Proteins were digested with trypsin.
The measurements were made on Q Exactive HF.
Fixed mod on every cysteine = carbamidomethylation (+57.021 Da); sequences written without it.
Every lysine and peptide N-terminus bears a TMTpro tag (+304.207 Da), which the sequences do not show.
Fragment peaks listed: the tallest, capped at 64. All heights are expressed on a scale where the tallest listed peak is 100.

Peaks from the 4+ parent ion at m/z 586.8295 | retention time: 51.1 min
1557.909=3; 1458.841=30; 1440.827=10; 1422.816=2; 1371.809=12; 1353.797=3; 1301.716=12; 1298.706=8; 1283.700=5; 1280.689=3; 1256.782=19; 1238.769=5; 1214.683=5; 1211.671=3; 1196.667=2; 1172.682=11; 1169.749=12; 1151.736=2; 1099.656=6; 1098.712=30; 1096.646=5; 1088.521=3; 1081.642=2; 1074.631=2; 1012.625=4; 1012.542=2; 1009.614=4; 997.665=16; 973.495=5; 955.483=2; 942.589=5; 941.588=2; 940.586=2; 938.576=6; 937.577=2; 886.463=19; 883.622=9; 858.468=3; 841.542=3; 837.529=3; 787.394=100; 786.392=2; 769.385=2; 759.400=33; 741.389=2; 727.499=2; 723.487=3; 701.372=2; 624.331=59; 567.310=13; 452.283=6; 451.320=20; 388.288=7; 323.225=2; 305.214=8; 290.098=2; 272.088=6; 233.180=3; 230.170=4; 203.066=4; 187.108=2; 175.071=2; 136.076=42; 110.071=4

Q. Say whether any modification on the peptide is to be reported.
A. None to report.

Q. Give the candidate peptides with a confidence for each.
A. FDGYVSDSATNKK
Posterior probability: 0.99
Other possibilities: nothing close

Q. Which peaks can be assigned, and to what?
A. {"787.394": "b4", "624.331": "b3", "136.076": "immonium Y", "759.400": "a4", "1458.841": "y8", "1098.712": "y4", "451.320": "y1", "886.463": "b5", "1256.782": "y6", "997.665": "y3", "567.310": "b2", "1169.749": "y5", "1371.809": "y7", "1440.827": "y8-H2O", "883.622": "y2", "305.214": "whole tag", "272.088": "internal SDS-H2O", "452.283": "b1", "973.495": "b6", "1238.769": "y6-H2O", "203.066": "internal SD", "1353.797": "y7-H2O", "858.468": "a5", "1088.521": "b7", "1557.909": "y9", "1151.736": "y5-H2O", "175.071": "internal SD-CO", "187.108": "internal VS", "290.098": "internal SDS", "955.483": "b6-H2O", "769.385": "b4-H2O"}

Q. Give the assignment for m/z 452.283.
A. The ion at m/z 452.283 is b1, corresponding to the first residue (F), charge 1+.

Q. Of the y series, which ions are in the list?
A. y1, y2, y3, y4, y5, y6, y7, y8 and y9.

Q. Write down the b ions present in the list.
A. b1, b2, b3, b4, b5, b6 and b7.

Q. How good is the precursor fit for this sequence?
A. Taking 586.8296 as the calculated m/z, the error equals -0.1 ppm.